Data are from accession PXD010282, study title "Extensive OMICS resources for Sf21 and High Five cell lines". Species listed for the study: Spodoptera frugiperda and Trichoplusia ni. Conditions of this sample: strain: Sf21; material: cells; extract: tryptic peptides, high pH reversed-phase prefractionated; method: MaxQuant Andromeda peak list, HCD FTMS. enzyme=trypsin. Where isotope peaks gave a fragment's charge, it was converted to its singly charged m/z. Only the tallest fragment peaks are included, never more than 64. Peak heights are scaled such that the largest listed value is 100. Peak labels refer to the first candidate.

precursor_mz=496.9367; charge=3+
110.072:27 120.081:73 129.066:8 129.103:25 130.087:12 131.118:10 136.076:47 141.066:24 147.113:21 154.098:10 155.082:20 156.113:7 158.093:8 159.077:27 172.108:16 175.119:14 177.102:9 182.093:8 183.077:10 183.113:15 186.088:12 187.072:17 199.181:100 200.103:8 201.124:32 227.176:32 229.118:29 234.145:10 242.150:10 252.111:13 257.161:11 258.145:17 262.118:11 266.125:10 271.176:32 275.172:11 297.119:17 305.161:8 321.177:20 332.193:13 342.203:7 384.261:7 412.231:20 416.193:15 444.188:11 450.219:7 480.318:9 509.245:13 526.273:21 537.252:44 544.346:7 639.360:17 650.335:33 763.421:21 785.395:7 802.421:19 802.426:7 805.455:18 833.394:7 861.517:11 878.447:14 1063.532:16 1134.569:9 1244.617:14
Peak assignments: 147.11 y1+; 275.17 y2+; 412.23 y3+; 526.27 y4+; 639.36 y5+; 802.42 y6+; 1063.53 y9+; 1134.57 y10+; 227.18 b2+; 129.10 y1-H2O+; 130.09 y1-NH3+; 257.16 y2-H2O+; 258.15 y2-NH3+; 509.25 y4-NH3+; 785.40 y6-NH3+; 199.18 a2+; 186.09 internal AGG; 262.12 internal GGF; 110.07 immonium H; 120.08 immonium F; 136.08 immonium Y
Proposed sequence: IIQAGGFYINHQK - 0.99
Mods: none
Chemical formula: C69H105N19O18
Mass error: -0.2 ppm
Share of listed intensity explained: 45%
Cleavages seen: 9 of 12
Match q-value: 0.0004
Measured neutral mass: 1487.788 Da